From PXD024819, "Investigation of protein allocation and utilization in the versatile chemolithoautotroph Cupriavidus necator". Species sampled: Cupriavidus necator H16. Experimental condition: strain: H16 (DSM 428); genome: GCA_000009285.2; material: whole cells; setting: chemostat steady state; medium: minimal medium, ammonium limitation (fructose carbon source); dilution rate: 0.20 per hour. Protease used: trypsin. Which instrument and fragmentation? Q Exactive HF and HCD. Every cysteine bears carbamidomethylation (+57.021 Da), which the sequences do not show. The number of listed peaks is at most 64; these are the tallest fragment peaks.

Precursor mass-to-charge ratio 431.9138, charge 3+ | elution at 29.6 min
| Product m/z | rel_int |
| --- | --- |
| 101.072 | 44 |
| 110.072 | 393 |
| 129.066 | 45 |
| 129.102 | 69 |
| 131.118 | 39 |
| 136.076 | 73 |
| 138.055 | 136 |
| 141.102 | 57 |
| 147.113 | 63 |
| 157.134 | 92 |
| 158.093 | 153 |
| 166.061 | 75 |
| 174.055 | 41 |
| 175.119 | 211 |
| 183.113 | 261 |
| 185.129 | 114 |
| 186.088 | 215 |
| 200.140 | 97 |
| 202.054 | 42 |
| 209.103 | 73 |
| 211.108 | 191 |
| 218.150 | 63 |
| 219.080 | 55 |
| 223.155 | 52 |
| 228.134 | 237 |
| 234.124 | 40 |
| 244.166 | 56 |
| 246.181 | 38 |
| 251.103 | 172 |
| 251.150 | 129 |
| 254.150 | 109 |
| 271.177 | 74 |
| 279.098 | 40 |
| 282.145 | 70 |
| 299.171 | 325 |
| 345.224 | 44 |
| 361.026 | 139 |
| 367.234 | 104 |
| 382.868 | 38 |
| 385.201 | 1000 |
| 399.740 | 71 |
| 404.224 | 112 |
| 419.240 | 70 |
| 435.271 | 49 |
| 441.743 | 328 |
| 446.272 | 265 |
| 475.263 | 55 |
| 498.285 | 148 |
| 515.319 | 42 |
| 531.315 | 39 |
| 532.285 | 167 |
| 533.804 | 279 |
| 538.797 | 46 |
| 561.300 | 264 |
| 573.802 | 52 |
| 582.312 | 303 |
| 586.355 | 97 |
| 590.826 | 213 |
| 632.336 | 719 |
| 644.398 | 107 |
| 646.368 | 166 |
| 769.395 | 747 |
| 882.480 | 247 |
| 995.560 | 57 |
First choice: LNALIHADTAVR [99%]
Modified residues: none
Elemental formula: C56H96N18O17
Mass error: -0.4 ppm
Explained intensity: 72%
Bond coverage: 10 of 11
Taxon: Cupriavidus necator
Measured neutral mass: 1292.720 Da
Residues whose order the peaks leave open: A10-V11
Assigned peaks:
110.072	H immonium
157.134	internal AL-28
158.093	y1-17
175.119	y1
185.129	internal AL
186.088	internal NA
200.140	a2
209.103	internal HA
211.108	b2-17
223.155	internal IH-28
228.134	b2
251.150	internal IH
271.177	a3
282.145	b3-17
299.171	b3
345.224	y3
385.201	y7(2+)
435.271	internal ALIH
441.743	y8(2+)
446.272	y4
475.263	b9(2+)
498.285	y9(2+)
533.804	y10(2+)
561.300	y5
582.312	y11-17(2+)
590.826	y11(2+)
632.336	y6
769.395	y7
882.480	y8
995.560	y9